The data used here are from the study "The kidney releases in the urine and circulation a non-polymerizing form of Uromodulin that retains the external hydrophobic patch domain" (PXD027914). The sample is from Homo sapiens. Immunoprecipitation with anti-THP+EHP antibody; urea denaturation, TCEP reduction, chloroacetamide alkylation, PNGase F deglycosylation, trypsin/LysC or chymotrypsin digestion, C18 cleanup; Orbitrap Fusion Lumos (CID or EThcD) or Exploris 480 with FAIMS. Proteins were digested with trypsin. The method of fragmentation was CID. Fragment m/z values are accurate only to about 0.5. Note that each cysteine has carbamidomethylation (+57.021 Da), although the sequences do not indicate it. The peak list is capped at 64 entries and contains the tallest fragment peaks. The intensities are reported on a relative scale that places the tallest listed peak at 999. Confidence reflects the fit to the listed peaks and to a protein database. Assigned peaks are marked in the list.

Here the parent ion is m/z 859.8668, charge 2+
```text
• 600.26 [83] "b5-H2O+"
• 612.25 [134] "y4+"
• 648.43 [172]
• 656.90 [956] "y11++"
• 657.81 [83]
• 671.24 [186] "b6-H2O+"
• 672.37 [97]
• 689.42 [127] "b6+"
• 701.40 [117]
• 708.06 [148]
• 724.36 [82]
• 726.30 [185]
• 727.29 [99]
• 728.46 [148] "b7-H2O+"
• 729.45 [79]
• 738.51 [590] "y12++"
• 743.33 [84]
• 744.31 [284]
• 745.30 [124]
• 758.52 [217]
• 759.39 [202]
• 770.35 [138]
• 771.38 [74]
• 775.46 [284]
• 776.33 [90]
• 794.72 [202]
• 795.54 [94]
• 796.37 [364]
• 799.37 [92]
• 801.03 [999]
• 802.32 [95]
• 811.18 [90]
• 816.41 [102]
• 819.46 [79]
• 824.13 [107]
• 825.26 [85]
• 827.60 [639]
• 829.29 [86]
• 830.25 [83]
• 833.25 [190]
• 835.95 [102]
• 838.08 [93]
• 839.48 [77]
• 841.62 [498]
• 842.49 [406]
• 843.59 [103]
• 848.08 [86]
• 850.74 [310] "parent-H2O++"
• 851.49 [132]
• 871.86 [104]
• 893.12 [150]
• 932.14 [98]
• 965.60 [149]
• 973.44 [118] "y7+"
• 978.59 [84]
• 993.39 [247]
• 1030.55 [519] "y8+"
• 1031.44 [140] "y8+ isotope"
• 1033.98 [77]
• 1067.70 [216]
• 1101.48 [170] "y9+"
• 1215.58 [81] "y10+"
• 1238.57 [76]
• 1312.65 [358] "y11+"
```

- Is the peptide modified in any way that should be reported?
  Yes, the peptide carries oxidation on M10.

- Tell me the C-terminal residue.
  That is arginine (R).

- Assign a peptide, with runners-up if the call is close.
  {"ENYPNAGLTM[+15.9949]NYCR": "firm"}